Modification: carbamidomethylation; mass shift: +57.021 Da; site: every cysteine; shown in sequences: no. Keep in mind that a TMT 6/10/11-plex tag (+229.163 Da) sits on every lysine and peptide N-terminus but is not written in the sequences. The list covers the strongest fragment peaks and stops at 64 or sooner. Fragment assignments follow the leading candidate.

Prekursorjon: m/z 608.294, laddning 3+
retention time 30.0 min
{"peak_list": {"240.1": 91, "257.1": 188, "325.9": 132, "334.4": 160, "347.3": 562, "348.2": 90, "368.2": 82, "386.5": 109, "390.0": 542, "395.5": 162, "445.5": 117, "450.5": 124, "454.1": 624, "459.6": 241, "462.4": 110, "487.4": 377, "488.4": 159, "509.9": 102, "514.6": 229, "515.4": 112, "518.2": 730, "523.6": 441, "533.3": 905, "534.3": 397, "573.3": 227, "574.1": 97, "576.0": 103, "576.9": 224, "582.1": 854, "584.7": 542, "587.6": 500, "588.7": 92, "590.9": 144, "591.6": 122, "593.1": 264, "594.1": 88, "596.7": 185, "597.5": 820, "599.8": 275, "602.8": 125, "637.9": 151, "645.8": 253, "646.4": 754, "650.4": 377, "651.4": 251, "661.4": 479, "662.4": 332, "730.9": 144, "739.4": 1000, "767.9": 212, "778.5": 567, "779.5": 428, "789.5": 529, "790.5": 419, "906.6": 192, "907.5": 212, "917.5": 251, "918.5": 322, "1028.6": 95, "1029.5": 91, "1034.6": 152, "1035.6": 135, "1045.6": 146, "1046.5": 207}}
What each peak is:
ion	m/z
y4	533.3
b7++	582.1
b6++	518.2
b4	778.5
y3	347.3
y6	789.5
y9++	587.6
y5	661.4
y8++	523.6
y4 M+1	534.3
b2	487.4
b3	650.4
y7	917.5
y7++	459.6
b5	906.6
y6++	395.5
b2 M+1	488.4
b6	1034.6
y8	1045.6
y8-NH3	1028.6
Proposed peptide: EQYQQQQQWGS[+27.9949]R 85%
PTMs: formylation on S11; Elemental formula: C75[13C]4H116N23[15N]O26; Theoretical neutral mass: 1821.8597 Da; Bonds covered: 8 of 11; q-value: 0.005; From protein: Heterogeneous nuclear ribonucleoprotein D0 (HNRNPD, Q14103); Organism: Homo sapiens; Precursor neutral mass: 1821.860 Da

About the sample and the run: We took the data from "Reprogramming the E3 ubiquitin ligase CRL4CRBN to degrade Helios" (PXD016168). The sample under study is from Homo sapiens. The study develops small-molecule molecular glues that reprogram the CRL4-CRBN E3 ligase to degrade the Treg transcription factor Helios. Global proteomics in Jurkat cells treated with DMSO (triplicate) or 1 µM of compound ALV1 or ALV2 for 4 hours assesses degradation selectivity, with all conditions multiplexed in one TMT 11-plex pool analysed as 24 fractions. Sample details: run type: fraction series; strain: Jurkat; material: cells; health: T-cell acute lymphoblastic leukemia cell line; time: 4 hours; tmt channels: vehicle (DMSO) x3, ALV1 1 µM, ALV2 1 µM; fraction: 13. Enzymatic digestion was performed using trypsin. Data were collected with CID fragmentation on Orbitrap Fusion Lumos. Low-resolution MS/MS; allow 0.5 m/z on fragment masses.